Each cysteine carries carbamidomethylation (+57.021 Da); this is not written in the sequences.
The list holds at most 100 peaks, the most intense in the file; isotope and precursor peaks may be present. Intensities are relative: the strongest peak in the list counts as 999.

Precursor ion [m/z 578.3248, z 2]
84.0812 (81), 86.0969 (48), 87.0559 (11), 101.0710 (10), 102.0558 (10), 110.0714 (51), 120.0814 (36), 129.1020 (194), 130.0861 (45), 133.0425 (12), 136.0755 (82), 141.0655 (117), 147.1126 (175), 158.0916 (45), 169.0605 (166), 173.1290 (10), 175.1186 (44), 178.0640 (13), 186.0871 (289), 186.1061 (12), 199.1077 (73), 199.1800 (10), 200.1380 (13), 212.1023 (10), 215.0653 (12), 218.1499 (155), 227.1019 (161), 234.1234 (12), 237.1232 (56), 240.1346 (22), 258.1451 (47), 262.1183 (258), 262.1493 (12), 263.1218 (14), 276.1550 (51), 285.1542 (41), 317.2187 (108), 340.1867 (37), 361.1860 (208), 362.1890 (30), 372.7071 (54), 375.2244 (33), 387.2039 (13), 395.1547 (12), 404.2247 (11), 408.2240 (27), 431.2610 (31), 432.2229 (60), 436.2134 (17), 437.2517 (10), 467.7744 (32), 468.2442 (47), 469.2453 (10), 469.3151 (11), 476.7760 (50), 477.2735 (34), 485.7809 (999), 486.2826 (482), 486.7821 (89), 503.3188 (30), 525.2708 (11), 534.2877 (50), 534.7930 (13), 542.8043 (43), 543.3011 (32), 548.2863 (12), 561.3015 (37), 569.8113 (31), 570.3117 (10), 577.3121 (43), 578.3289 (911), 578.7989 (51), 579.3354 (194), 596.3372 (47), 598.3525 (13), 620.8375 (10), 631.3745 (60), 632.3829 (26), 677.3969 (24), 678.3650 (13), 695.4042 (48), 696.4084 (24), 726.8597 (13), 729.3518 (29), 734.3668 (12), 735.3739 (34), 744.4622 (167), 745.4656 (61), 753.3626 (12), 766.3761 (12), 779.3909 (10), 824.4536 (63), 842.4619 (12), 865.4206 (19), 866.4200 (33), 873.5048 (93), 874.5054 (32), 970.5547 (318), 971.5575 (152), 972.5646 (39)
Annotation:
y1 147.1126
y2 276.1550
y3 375.2244
y4 503.3188
y5 631.3745
y6 744.4622
y7 873.5048
y7++ 437.2517
y8 970.5547
y8++ 485.7809
y9++ 542.8043
b2 186.0871
b5 525.2708
y1-H2O 129.1020
y1-NH3 130.0861
y2-H2O 258.1451
y8-H2O++ 476.7760
y9-NH3++ 534.2877
b2-NH3 169.0605
b4-NH3 395.1547
a2 158.0916
prec-NH3++ 569.8113
internal PE-CO 199.1077
internal NP 212.1023
internal PE 227.1019
internal PEL 340.1867
internal PELQ 468.2442
internal LQKV 469.3151
internal PELQK 596.3372
internal PELQKV 695.4042
imm K-NH3 84.0812
imm L/I 86.0969
imm N 87.0559
imm Q 101.0710
imm E 102.0558
internal PELQ M+1 469.2453
y8-H2O++ M+1 477.2735
y8++ M+1 486.2826
y8++ M+2 486.7821
y9-NH3++ M+1 534.7930
y9++ M+1 543.3011
prec-NH3++ M+1 570.3117
y5 M+1 632.3829
internal PELQKV M+1 696.4084
y6 M+1 745.4656
y7 M+1 874.5054
y8 M+1 971.5575
y8 M+2 972.5646
Candidate peptides:
- ANPELQKVEK: 99%
Formula: C50H86N14O17
Error: +4.8 ppm
Protein match: Large ribosomal subunit protein uL18 (A0A7M7GB40)
Position in protein: 249-258
Taxon: Nasonia vitripennis
Observed mass: 1154.635 Da

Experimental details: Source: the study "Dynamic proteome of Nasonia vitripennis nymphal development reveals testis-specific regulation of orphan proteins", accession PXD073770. Taxon: Nasonia vitripennis. Protease: trypsin. What were the spectra measured on? Q Exactive HF.